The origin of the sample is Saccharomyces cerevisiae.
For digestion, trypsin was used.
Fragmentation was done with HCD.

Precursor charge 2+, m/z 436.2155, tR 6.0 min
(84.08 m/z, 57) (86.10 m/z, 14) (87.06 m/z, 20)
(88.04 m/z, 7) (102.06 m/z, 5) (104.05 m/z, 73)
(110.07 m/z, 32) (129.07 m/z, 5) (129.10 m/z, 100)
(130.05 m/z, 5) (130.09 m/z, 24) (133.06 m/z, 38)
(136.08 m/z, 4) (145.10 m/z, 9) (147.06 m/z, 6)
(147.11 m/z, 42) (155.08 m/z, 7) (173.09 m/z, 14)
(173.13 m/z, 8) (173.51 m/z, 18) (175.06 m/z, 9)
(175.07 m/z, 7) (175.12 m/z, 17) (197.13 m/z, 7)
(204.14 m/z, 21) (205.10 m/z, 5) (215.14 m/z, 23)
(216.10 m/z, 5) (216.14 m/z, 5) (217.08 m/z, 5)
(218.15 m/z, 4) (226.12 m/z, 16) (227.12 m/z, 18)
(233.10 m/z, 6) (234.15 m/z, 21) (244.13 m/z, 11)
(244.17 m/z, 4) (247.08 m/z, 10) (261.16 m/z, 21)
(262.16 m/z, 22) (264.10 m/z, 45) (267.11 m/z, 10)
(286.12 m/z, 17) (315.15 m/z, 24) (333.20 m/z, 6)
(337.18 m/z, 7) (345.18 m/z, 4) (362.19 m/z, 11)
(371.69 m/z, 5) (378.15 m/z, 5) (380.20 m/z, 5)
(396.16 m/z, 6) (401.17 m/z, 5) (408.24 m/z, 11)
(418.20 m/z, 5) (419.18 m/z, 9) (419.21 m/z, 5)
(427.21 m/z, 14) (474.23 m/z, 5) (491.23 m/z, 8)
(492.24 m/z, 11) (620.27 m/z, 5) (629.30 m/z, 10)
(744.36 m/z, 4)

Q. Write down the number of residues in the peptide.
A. 7 residues.

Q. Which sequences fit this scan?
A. EIHEESK
Match confidence: firm, 99%

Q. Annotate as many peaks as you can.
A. [(84.08, "immonium K-NH3"), (86.10, "immonium L/I"), (102.06, "a1"), (110.07, "immonium H"), (129.10, "y1-H2O"), (130.09, "y1-NH3"), (147.11, "y1"), (215.14, "a2"), (216.14, "y2-H2O"), (234.15, "y2"), (315.15, "y5²⁺"), (345.18, "y3-H2O"), (362.19, "b3-H2O"), (371.69, "y6²⁺"), (378.15, "HEE-H2O internal"), (380.20, "b3"), (396.16, "HEE internal"), (427.21, "parent-H2O²⁺"), (474.23, "y4-H2O"), (491.23, "b4-H2O"), (492.24, "y4"), (620.27, "b5-H2O"), (629.30, "y5")]

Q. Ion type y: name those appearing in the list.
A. y1, y2, y4, y5 and y6.

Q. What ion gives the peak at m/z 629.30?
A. That peak, m/z 629.30, is y5: the last 5 residues (HEESK), charge 1+.